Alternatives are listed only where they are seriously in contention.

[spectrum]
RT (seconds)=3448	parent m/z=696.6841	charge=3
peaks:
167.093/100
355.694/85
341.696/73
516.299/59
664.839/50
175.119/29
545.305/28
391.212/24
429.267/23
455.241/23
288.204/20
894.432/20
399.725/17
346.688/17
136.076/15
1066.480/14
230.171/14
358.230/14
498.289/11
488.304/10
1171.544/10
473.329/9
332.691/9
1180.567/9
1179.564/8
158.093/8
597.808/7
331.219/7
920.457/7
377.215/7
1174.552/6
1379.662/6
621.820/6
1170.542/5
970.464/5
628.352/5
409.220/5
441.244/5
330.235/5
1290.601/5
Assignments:
mz,ion
355.694,b(4)++
516.299,b(3)
175.119,y(1)
545.305,y(4)
391.212,b(5)++
429.267,b(2)
455.241,b(6)++
288.204,y(2)
894.432,y(7)
346.688,b(4)-H2O++
136.076,imm. Y
1066.480,y(9)
230.171,whole tag
358.230,b(1)
498.289,b(3)-H2O
488.304,a(3)
1180.567,y(10) 13C
1179.564,y(10)
158.093,y(1)-NH3
597.808,b(9)++
330.235,a(1)
1290.601,y(11)-NH3
Proposed peptide: (tmt)-QASH(cam)AQLGDAYDQEIR
Probability: 0.90
Could also be: none
Molecular formula: C85[13C]4H139N26[15N]O31; Intensity explained: 57%; Bond coverage: 11 of 15; Measured neutral mass: 2087.030 Da; Residues whose order the peaks leave open: G8-D9, A10-D12, Q13-E14

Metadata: organism=Mus musculus. Recorded for this sample: material: spinal cord, Triton X-100 insoluble fraction; extract: 0.5% Triton X-100 insoluble fraction. Proteins were digested with trypsin. Source instrument: Orbitrap Fusion Lumos.